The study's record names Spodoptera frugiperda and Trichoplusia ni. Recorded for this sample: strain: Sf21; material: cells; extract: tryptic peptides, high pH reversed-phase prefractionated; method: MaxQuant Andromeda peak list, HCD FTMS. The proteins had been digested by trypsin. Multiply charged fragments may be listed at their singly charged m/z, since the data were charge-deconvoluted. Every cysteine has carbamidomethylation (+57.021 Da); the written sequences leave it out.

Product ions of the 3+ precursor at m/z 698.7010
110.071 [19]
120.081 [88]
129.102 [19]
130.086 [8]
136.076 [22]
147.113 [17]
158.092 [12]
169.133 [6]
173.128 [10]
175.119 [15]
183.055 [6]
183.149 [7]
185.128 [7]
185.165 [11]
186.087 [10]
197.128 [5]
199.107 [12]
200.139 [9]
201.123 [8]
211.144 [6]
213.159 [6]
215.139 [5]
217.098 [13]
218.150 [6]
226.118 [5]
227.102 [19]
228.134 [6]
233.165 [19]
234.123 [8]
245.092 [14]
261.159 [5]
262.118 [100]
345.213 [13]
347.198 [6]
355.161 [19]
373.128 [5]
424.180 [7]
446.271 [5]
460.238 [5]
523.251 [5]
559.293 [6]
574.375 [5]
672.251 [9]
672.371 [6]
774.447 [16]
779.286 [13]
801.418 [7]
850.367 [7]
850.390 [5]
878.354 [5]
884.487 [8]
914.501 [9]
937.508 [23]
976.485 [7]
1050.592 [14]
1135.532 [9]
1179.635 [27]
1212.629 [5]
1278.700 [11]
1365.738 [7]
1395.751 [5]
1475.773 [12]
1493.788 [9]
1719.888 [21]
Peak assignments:
175.12,y1
446.27,y4
774.45,y7
937.51,y8
1050.59,y9
1179.64,y10
1278.70,y11
1365.74,y12
1493.79,y13
1719.89,y15
262.12,b2
158.09,y1-17
1475.77,y13-18
245.09,b2-17
234.12,a2
183.15,internal IP-28
199.11,internal PE-28
200.14,internal NI-28
211.14,internal IP
227.10,internal PE
228.13,internal NI
355.16,internal PEQ
120.08,Imm-F
136.08,Imm-Y
Possible peptides:
  FNIPEQSVELYAEKVATR	0.99
Mods: none
Formula: C94H148N24O30
Matched intensity: 59%
Observed mass: 2093.081 Da